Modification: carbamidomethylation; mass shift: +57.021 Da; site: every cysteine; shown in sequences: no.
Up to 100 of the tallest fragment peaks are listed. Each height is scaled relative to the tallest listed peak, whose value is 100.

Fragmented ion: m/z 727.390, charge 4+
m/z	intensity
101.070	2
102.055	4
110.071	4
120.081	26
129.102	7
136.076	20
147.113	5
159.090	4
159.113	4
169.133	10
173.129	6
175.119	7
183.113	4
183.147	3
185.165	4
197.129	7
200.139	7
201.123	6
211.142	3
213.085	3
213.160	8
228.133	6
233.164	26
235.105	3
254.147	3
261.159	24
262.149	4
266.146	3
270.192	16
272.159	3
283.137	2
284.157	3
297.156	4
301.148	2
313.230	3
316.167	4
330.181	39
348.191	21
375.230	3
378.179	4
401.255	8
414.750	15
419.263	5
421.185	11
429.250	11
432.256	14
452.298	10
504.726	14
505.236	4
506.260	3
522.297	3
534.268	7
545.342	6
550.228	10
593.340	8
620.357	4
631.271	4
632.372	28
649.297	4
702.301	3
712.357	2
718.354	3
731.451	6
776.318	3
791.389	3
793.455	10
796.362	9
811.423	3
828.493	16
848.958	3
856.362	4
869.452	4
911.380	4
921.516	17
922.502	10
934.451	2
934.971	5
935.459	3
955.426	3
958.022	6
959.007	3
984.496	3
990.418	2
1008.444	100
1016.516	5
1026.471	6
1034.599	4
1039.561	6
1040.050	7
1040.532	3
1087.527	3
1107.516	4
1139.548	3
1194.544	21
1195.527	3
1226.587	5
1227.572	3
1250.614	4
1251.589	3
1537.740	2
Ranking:
* LSAAAQSTVYAFSARPLTGGEPVSLGSLR (99%)
PTMs: none | Intensity explained: 27% | Backbone bonds with an ion: 14 of 28 | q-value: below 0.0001 | Protein: Glutathione peroxidase 1 (Gpx1, P11352) | Stretches of unproven order: L1-S2, A4-V9, S13-P16, L17-E21, S27-L28
Identified fragments:
632.372 → y6+
120.081 → imm. F
136.076 → imm. Y
270.192 → y2-H2O+
828.493 → y8+
414.750 → y8++
432.256 → y4+
922.502 → y18++
175.119 → y1+
545.342 → y5+
173.129 → a2+
201.123 → b2+
958.022 → y19++
731.451 → y7+
1039.561 → y20++
102.055 → imm. E
183.113 → b2-H2O+
375.230 → y3+
848.958 → y17++
254.147 → b3-H2O+
272.159 → b3+
811.423 → b16++
712.357 → b8-H2O+
101.070 → imm. Q
Probable co-eluting peptide: LFSVPDFVGDACK, 2+, precursor 727.85. Ions: y1+ 147.113, b2+ 261.159, b3+ 348.191, y3+ 378.179, y5+ 550.228, y6+ 649.297, y7+ 796.362, y9+ 1008.444, y10+ 1107.516, y11+ 1194.544

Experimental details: The analysed material came from Mus musculus. Sample details: genotype: wild type; material: lung; extract: integral membrane fraction (carbonate-extracted); time: adult. The enzyme used for digestion was trypsin.